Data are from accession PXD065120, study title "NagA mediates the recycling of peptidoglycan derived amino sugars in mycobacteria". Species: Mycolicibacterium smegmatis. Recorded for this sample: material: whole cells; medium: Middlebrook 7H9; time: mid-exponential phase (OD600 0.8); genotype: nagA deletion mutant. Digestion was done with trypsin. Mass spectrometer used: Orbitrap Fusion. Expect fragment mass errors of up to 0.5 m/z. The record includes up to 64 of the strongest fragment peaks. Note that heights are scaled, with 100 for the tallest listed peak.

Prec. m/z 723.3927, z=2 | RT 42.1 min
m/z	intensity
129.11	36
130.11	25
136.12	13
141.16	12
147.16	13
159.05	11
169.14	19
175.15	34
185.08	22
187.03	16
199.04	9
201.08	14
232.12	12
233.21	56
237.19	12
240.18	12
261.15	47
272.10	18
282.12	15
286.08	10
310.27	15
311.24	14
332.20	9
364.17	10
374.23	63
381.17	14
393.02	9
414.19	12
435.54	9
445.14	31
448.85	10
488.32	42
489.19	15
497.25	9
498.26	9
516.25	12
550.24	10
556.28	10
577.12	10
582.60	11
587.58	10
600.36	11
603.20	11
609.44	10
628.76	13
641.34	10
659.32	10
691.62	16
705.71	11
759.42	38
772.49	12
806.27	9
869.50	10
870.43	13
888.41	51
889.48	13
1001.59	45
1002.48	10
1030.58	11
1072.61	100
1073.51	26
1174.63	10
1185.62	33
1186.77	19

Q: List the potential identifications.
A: M[+15.9949]LIAIEGVDGAGKR
Confidence: 99%

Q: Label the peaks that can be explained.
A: y11 at 1072.61; b3 at 374.23; a2 at 233.21; y9 at 888.41; b2 at 261.15; y10 at 1001.59; y5 at 488.32; y8 at 759.42; y1 at 175.15; y12 at 1185.62; b4 or y9^2+ at 445.14; y11 13C at 1073.51; y12 13C at 1186.77; y5 13C at 489.19; y9 13C at 889.48; y9-H2O at 870.43; y6 at 603.20; y10 13C at 1002.48; a6 at 659.32

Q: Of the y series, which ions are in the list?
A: y1, y5, y6, y8, y9, y10, y11 and y12.